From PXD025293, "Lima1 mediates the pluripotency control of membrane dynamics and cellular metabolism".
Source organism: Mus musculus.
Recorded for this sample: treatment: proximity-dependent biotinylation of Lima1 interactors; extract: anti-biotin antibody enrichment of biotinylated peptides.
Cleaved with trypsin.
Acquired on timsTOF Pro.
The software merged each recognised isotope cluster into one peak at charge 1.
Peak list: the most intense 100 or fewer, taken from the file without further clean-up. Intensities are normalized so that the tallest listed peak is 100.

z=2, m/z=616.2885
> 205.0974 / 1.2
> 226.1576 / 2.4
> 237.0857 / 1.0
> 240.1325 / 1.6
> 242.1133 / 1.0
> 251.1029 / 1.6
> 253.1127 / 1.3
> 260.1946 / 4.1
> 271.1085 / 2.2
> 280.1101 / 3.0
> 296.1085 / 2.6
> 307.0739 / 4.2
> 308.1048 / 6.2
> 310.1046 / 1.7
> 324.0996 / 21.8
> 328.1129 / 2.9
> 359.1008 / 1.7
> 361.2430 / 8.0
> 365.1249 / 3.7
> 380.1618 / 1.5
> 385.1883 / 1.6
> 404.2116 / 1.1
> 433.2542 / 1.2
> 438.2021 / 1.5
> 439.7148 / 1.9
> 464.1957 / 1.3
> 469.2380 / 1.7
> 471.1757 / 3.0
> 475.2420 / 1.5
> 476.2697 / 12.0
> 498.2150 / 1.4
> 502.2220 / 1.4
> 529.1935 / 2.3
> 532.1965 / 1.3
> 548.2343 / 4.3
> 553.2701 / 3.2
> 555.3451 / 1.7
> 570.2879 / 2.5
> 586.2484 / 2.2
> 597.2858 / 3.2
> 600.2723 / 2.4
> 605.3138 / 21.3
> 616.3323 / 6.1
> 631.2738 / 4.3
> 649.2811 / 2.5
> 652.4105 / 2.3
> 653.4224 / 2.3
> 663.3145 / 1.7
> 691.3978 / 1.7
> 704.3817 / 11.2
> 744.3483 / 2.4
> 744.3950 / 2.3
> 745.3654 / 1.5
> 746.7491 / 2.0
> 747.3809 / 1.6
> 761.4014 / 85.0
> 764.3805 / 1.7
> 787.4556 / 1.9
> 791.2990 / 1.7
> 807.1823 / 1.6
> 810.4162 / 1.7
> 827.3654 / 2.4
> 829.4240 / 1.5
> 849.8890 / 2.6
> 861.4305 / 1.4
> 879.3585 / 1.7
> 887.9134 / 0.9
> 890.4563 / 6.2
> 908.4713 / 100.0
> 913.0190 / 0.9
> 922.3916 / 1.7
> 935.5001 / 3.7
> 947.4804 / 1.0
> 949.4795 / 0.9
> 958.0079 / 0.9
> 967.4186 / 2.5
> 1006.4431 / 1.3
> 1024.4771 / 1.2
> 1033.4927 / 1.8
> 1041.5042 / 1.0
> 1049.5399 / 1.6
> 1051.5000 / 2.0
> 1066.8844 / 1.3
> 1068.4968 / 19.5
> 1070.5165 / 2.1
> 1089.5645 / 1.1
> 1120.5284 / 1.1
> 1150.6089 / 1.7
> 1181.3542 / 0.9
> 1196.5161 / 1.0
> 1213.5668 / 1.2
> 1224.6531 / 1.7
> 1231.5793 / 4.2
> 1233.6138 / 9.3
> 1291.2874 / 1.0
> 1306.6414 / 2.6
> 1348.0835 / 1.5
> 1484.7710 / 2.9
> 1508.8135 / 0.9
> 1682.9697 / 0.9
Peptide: YC[Carbamidomethyl]FGVEDTLK
Match confidence: 99%
Calculated mass: 1230.5591 Da
Backbone bonds with an ion: 8 of 9
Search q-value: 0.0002
Neutral mass: 1230.562 Da
Fragment matches:
y8+: 908.4713
y7+: 761.4014
b2+: 324.0996
y5+: 605.3138
y9+: 1068.4968
y4+: 476.2697
y6+: 704.3817
y3+: 361.2430
int. C[Carbamidomethyl]F: 308.1048
y8-H2O+: 890.4563
y2+: 260.1946
int. C[Carbamidomethyl]FG: 365.1249
b3+: 471.1757
int. C[Carbamidomethyl]F-CO: 280.1101
a2+: 296.1085
int. C[Carbamidomethyl]FGV: 464.1957
int. FG: 205.0974